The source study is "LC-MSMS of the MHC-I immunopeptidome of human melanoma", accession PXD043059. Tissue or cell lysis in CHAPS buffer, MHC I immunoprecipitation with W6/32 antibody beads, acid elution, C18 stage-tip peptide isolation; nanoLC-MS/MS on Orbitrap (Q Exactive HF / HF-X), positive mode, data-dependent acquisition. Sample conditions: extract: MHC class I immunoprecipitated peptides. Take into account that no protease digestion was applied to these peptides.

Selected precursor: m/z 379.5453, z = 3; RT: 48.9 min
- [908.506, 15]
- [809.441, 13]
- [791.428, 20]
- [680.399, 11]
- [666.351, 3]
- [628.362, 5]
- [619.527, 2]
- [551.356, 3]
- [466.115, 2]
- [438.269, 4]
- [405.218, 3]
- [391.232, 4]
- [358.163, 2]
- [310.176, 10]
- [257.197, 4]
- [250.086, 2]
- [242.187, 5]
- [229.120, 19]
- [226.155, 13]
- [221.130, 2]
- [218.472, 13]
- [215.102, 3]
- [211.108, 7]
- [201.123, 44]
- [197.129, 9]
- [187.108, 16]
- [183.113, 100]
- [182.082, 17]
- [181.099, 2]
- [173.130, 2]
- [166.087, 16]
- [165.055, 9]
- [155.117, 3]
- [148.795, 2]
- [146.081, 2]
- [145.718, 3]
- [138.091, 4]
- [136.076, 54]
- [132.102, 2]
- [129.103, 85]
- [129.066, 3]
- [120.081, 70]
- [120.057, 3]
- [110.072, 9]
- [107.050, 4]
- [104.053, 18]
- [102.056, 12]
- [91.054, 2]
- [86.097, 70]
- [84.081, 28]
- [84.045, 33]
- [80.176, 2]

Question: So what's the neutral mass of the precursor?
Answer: Computed: 1135.614 Da. Method: (m/z − 1.00728) × 3.

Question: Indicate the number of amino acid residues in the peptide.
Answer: Peptide length = 9 residues.

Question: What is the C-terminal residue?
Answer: The residue is tyrosine (Y).

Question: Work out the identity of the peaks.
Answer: 182.082 (y1 +Y), 310.176 (y2 +K), 438.269 (y3 +K), 551.356 (y4 +L), 680.399 (y5 +E), 809.441 (y6 +E), 908.506 (y7 +V), 229.120 (b2 +EV), 791.428 (y6-18), 211.108 (b2-18), 102.056 (a1), 201.123 (a2), 358.163 (internal VEE), 84.045 (immonium E-18), 84.081 (immonium K-17), 86.097 (immonium L/I), 136.076 (immonium Y)

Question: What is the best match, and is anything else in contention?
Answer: EVVEELKKY
Match probability: 99%

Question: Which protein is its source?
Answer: Selenoprotein H (SELENOH, Q8IZQ5), residues 112 to 120.

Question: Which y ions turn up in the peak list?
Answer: y1, y2, y3, y4, y5, y6 and y7.